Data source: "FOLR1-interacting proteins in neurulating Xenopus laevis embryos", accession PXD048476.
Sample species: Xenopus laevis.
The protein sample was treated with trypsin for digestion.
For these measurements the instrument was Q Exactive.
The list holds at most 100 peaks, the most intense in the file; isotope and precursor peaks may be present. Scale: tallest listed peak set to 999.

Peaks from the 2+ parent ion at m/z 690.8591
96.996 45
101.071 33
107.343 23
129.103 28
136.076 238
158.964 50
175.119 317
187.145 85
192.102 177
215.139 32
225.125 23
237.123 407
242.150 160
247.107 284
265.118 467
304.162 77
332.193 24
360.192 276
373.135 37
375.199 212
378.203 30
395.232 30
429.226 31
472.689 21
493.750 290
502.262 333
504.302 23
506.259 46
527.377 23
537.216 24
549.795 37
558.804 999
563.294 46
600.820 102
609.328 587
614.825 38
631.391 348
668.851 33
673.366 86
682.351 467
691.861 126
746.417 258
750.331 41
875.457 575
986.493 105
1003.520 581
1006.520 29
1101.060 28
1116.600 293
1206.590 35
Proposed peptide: YTIQEDKKAER
Match probability: 0.99
Mods: none
Theoretical neutral mass: 1379.7045 Da
Mass error: -0.6 ppm
Cleavages seen: 9 of 10
Observed mass: 1379.704 Da
Order not shown by the fragments: none
Assignments: 558.80 [y9^2]; 609.33 [y10^2]; 1003.52 [y8]; 875.46 [y7]; 265.12 [b2]; 682.35 [p-NH3^2]; 237.12 [a2]; 631.39 [y5]; 502.26 [y8^2]; 175.12 [y1]; 1116.60 [y9]; 493.75 [y8-NH3^2]; 247.11 [b2-H2O]; 360.19 [b3-H2O]; 746.42 [y6]; 136.08 [imm Y]; 375.20 [y3]; 242.15 [internal IQ]; 986.49 [y8-NH3]; 600.82 [y10-NH3^2]; 187.15 [internal TI-CO]; 304.16 [y2]; 506.26 [b4]; 750.33 [b6]; 373.14 [internal QED]; 549.80 [y9-H2O^2]; 1206.59 [b10]; 101.07 [imm Q]; 215.14 [internal TI]; 429.23 [y7-H2O^2]; 378.20 [b3]; 1006.52 [b8]